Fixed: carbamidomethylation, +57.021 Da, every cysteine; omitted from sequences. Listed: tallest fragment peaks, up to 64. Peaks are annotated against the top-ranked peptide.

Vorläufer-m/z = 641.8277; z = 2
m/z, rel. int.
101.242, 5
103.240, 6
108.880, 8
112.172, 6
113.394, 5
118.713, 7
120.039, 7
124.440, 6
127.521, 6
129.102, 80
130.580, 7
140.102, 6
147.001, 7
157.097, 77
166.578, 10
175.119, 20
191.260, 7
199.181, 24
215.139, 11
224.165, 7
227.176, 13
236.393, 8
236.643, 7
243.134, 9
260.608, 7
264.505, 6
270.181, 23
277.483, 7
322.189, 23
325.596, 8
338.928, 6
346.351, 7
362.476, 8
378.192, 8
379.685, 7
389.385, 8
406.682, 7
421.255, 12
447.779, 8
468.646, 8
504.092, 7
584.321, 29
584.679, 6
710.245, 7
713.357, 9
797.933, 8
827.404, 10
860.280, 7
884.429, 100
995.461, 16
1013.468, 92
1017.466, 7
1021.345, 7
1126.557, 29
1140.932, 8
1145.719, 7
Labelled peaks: y1 = 175.119, y2 = 322.189, y3 = 421.255, y4 = 584.321, y5 = 713.357, y6 = 827.404, y7 = 884.429, y8 = 1013.468, y9 = 1126.557, b1 = 157.097, b2 = 270.181, y8-H2O = 995.461, a1 = 129.102, int. LE-CO = 215.139, int. LE = 243.134
Top candidate: (+43.01)-LLEGNEYVFR
Est. probability: 0.99
Modifications: carbamylation on the N-terminus
Molecular formula: C58H87N15O18
Monoisotopic mass: 1281.6354 Da
Source protein: Titin (TTN, Q8WZ42)
Position in protein: 24710-24719
Protein's organism: Homo sapiens

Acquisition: Sample: Homo sapiens. Digested with trypsin. Fragmentation mode: HCD.